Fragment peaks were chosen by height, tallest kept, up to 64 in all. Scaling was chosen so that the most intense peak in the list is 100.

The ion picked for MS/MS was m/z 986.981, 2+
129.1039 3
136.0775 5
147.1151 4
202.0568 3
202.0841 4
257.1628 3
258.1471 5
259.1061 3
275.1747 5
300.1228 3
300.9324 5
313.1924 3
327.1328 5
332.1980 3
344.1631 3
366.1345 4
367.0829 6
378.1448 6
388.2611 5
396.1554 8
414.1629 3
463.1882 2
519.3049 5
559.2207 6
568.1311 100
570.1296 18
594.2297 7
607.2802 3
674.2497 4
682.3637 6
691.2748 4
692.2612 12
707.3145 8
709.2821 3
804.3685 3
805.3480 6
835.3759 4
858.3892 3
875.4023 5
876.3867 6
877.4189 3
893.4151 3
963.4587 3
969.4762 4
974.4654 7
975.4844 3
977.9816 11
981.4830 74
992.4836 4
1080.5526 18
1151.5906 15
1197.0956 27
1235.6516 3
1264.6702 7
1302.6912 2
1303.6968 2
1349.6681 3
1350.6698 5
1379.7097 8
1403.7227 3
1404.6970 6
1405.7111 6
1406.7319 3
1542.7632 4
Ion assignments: 147.1151 y1 | 275.1747 y2 | 388.2611 y3 | 519.3049 y4 | 682.3637 y5 | 981.4830 y8 | 1080.5526 y9 | 1151.5906 y10 | 1264.6702 y11 | 1379.7097 y12 | 1542.7632 y13 | 344.1631 b4 | 709.2821 b7 | 893.4151 b9 | 992.4836 b10 | 129.1039 y1-H2O | 257.1628 y2-H2O | 258.1471 y2-NH3 | 963.4587 y8-H2O | 327.1328 b4-NH3 | 414.1629 b5-NH3 | 691.2748 b7-H2O | 692.2612 b7-NH3 | 804.3685 b8-H2O | 805.3480 b8-NH3 | 875.4023 b9-H2O | 876.3867 b9-NH3 | 974.4654 b10-H2O | 977.9816 p-H2O 2+ | 300.1228 PSD internal | 366.1345 SYD internal | 463.1882 PSDY internal | 594.2297 PSDYM internal | 707.3145 PSDYMI internal | 136.0775 Imm-Y
Top candidate: QGGTSYDLAVPSDYMIQK
Estimated confidence: very high, 99%
Other contenders: -
Modifications: none
Bonds covered: 12 of 17
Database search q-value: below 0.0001
Order taken from the database: Q1-T4, P11-D13

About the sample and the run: The sample: material: bacterial cells; medium: meat simulation medium; time: exponential growth phase. Digestion protease: trypsin. Instrument and fragmentation method: Q Exactive HF-X, HCD.